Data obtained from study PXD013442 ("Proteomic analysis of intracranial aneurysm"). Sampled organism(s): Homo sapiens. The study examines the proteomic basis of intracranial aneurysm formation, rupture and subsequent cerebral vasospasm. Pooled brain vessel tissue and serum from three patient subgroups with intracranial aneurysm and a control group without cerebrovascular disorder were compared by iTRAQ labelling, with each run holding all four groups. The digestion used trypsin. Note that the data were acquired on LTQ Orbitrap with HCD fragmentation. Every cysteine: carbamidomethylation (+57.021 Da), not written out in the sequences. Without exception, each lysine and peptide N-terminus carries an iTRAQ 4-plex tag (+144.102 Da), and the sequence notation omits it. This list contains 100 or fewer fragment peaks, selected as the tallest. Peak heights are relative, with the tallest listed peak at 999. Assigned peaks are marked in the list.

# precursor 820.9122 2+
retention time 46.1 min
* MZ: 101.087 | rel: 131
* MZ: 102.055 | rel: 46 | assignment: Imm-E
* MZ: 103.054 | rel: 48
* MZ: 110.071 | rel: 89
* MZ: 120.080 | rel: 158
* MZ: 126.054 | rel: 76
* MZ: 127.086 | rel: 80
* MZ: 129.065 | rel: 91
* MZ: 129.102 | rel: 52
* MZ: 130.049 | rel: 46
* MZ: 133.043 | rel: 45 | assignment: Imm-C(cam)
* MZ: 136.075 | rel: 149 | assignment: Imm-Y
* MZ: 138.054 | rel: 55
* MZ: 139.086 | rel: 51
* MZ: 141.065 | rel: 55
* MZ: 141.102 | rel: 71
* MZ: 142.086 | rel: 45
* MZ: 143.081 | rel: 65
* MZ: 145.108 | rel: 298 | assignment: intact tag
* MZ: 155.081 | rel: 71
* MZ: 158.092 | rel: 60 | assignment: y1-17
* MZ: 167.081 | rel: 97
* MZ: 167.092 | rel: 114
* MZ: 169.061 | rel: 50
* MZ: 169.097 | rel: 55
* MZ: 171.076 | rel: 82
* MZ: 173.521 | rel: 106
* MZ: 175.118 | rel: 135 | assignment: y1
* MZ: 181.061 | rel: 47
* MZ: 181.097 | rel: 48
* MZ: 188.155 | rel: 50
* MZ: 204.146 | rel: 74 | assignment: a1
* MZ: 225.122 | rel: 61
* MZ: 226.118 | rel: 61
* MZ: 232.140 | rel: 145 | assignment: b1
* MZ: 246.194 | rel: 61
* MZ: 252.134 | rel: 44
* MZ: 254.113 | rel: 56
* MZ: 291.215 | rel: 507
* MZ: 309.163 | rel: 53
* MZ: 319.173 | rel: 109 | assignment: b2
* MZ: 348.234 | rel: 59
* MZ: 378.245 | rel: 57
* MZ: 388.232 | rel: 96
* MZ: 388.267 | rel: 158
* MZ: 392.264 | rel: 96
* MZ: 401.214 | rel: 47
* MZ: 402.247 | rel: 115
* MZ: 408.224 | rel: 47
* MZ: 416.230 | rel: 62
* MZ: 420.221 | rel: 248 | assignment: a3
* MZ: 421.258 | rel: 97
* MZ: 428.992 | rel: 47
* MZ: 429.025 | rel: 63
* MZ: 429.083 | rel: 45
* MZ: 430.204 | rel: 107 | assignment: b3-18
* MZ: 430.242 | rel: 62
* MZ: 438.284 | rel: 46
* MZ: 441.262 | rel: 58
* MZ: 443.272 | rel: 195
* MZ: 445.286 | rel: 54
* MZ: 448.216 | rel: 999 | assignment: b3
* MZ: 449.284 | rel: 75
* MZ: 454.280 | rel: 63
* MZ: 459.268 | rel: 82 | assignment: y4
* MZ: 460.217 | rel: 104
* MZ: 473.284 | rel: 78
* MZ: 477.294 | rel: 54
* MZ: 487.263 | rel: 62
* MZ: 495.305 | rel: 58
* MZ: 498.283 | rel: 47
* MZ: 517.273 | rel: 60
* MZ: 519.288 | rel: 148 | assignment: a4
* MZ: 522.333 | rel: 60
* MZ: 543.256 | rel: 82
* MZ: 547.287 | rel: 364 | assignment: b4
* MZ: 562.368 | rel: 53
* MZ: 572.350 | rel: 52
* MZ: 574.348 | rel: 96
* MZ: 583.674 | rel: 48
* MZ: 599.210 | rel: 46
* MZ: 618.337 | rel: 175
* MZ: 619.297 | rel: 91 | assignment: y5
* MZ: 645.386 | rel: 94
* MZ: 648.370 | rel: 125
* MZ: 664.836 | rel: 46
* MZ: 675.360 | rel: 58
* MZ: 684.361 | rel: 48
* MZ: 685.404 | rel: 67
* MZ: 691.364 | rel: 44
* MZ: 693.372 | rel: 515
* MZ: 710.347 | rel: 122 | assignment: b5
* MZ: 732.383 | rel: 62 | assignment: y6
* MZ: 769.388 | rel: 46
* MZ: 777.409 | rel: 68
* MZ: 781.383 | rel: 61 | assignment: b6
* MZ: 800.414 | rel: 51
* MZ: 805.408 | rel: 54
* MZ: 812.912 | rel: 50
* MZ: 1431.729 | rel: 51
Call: SSEVYAQLCNVAR
Probability correct: 99%
Formula: C66[13C]3H113N20[15N]O23S | Calculated monoisotopic mass: 1639.8110 Da | Error: -0.7 ppm | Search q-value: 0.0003 | From protein: Latent-transforming growth factor beta-binding protein 2 (LTBP2, Q14767) | Location: 1628-1640 | Species: Homo sapiens | Measured neutral mass: 1639.810 Da | Order not fixed by the main ion series: N10-A12